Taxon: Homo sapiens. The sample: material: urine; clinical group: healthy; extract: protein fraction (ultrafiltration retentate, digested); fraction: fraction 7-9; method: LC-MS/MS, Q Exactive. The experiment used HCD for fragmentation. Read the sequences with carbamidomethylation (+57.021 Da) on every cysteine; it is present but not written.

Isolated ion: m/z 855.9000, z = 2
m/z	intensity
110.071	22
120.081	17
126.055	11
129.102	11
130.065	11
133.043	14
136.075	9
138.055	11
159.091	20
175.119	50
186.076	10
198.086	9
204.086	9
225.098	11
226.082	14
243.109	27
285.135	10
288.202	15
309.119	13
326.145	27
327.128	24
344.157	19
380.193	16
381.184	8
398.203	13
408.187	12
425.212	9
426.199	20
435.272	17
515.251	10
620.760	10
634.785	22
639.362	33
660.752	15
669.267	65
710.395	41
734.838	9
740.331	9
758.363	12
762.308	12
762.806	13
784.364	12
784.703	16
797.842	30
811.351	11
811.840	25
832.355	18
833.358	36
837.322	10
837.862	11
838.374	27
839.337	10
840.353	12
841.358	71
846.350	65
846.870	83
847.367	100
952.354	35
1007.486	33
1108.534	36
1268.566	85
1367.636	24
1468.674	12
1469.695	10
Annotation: 175.119 y1, 288.202 y2, 435.272 y3, 639.362 y5, 710.395 y6, 1007.486 y8, 1108.534 y9, 1268.566 y10, 634.785 y10++, 1367.636 y11, 1468.674 y12, 734.838 y12++, 243.109 b2, 344.157 b3, 225.098 b2-H2O, 226.082 b2-NH3, 326.145 b3-H2O, 327.128 b3-NH3, 425.212 b4-H2O, 426.199 b4-NH3, 110.071 imm H, 120.081 imm F, 133.043 imm C(cam)
Shortlist:
1. QNTVCTCHAGFFLR, 99%
Modified residues: only the fixed ones
Theoretical neutral mass: 1709.7766 Da
Mass error: +5.2 ppm
Intensity explained: 39%
Bond coverage: 10 of 13
From protein: Tumor necrosis factor receptor superfamily member 1A (TNFRSF1A, P19438)
Location: 162-175
Protein's organism: Homo sapiens
Order taken from the database: Q1-N2, C7-H8, G10-F11